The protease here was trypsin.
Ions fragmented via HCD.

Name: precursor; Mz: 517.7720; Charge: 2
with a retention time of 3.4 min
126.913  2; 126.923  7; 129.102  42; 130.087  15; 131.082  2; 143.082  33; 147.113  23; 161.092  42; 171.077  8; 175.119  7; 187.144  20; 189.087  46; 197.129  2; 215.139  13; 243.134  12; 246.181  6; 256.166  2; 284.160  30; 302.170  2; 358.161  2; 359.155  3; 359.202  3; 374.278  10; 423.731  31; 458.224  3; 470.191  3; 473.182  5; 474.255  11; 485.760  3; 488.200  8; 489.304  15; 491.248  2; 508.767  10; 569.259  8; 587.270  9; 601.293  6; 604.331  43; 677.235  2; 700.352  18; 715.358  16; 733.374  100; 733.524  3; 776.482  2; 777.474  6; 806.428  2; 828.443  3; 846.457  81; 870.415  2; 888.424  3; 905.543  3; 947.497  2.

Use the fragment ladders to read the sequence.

Precursor record: m/z 517.7720 | charge 2+ | neutral mass 1033.529 Da.

Starting from water plus a proton (19.018), the y series reads from the C-terminus:
y1 147.113: +128.095 = K
y2 246.181: +99.068 = V
y3 374.278: +128.097 = K
y4 489.304: +115.026 = D
y5 604.331: +115.027 = D
y6 733.374: +129.043 = E
y7 846.457: +113.083 = L/I
y8 947.497: +101.040 = T
Last y ion to whole peptide (MH+): 87.04 = S

b ions read from the N-terminal end; the starting point is a proton (1.007):
b2 189.087: +188.080 = possibly G + M, or S + T (order not shown)
b3 302.170: +113.083 = L/I
b? 888.424: +586.254 = a gap, not read here
Spacing between the final b ion and MH+ minus water: 128.10 = K

Calculated mass 1033.529 Da; matched peptide STIEDDKVK. The steps do not tell L from I, so the letters chosen there are not shown by the ladders.

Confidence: 99%
Labelled peaks:
147.113	y1
246.181	y2
374.278	y3
489.304	y4
604.331	y5
733.374	y6
846.457	y7
423.731	y7^2+
947.497	y8
474.255	y8^2+
189.087	b2
302.170	b3
888.424	b8
129.102	y1-H2O
130.087	y1-NH3
715.358	y6-H2O
828.443	y7-H2O
171.077	b2-H2O
284.160	b3-H2O
870.415	b8-H2O
161.092	a2
508.767	precursor-H2O^2+
187.144	internal TI-CO
197.129	internal TI-H2O
215.139	internal TI
243.134	internal IE
358.161	internal IED
359.155	internal DDK
458.224	internal DDKV
488.200	internal EDDK